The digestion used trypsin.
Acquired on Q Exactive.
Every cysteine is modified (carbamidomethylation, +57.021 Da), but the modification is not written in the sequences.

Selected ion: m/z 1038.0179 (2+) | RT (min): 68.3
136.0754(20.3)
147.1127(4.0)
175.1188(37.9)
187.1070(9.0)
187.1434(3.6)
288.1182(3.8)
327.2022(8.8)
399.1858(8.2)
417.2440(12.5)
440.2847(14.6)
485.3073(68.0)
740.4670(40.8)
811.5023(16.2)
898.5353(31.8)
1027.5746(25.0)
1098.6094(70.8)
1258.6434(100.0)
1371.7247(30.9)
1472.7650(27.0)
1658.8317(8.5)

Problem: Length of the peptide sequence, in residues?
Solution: 19 amino acid residues.

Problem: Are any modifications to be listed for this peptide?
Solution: No modification to report.

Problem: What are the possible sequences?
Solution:
1. DVTTGETLCAESAPIILER: very strong, 99%

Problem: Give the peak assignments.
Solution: y1+ at 175.1188; a2+ at 187.1070; internal TGE at 288.1182; b4-H2O+ at 399.1858; y3+ at 417.2440; y6+ at 740.4670; y7+ at 811.5023; y8+ at 898.5353; y9+ at 1027.5746; y10+ at 1098.6094; y11+ at 1258.6434; y12+ at 1371.7247; y13+ at 1472.7650; y15+ at 1658.8317

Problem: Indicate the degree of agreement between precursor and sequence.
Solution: m/z calculated: 1038.0199. Resulting error: -1.9 ppm.

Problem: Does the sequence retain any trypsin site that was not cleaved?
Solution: Zero.

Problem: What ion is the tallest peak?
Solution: What appears at m/z 1258.6434 is y11+, namely the last 11 residues (CAESAPIILER), charge 1+.

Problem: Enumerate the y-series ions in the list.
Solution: y1, y3, y6, y7, y8, y9, y10, y11, y12, y13 and y15.